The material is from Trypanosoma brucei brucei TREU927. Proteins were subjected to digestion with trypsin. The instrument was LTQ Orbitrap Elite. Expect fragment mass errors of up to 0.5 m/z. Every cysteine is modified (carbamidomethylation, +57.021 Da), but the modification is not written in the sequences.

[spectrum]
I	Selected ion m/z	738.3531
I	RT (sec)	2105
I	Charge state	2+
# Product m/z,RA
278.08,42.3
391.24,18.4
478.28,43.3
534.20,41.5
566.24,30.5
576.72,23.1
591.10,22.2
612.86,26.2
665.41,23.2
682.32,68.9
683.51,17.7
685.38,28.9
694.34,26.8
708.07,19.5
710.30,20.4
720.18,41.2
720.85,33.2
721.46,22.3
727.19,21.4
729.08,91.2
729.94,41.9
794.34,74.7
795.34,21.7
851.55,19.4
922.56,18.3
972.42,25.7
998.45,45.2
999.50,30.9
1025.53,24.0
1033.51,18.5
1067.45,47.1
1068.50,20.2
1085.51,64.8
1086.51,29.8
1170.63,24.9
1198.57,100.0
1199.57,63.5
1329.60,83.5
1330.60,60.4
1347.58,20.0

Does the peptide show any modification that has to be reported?
Nope.

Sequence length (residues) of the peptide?
The peptide is 12 residues long.

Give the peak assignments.
y2 = 278.08; y3 = 391.24; y4 = 478.28; b4 = 566.24; b5 = 665.41; y6 = 682.32; y6+i = 683.51; prec-18(2+) = 729.08; b6 = 794.34; b6+i = 795.34; b8 = 998.45; b8+i = 999.50; y9 = 1025.53; b9-18 = 1067.45; b9 = 1085.51; b9+i = 1086.51; b10 = 1198.57; b10+i = 1199.57; b11 = 1329.60; b11+i = 1330.60

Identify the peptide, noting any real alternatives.
MYRDVEGFSLMK (0.99)

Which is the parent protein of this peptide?
Uncharacterized protein (30M24.380, Q586P5), residues 512 to 523.

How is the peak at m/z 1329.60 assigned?
Peak m/z 1329.60 -> b11: the first 11 residues (MYRDVEGFSLM), charge 1+.

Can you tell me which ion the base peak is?
For m/z 1198.57, the assignment is b10: the first 10 residues (MYRDVEGFSL), charge 1+.

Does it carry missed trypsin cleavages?
1: after R3.